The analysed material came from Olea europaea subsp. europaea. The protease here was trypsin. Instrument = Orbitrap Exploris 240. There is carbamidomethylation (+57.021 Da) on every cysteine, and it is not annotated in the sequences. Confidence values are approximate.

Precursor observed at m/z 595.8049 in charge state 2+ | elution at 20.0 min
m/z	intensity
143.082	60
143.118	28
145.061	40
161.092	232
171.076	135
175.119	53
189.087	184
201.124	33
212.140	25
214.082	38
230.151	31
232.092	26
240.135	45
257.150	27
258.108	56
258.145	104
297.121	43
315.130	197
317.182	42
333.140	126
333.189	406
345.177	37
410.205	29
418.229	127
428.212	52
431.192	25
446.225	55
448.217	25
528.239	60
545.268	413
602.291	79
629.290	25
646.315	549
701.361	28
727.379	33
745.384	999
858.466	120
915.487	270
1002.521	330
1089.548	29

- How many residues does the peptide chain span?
  12 amino acid residues.

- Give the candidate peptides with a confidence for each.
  {"TSSGIVTPDGTR": "high"}

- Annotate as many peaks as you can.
  175.119 (y1), 333.189 (y3), 448.217 (y4), 545.268 (y5), 646.315 (y6), 745.384 (y7), 858.466 (y8), 915.487 (y9), 1002.521 (y10), 1089.548 (y11), 189.087 (b2), 333.140 (b4), 446.225 (b5), 431.192 (y4-NH3), 528.239 (y5-NH3), 629.290 (y6-NH3), 727.379 (y7-H2O), 171.076 (b2-H2O), 258.108 (b3-H2O), 315.130 (b4-H2O), 428.212 (b5-H2O), 161.092 (a2), 418.229 (a5), 145.061 (internal-SG), 201.124 (internal-VT), 214.082 (internal-SSG-H2O), 232.092 (internal-SSG), 240.135 (internal-SGI-H2O), 258.145 (internal-SGI), 345.177 (internal-SSGI)

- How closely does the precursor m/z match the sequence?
  Expected m/z 595.8042; deviation +1.1 ppm.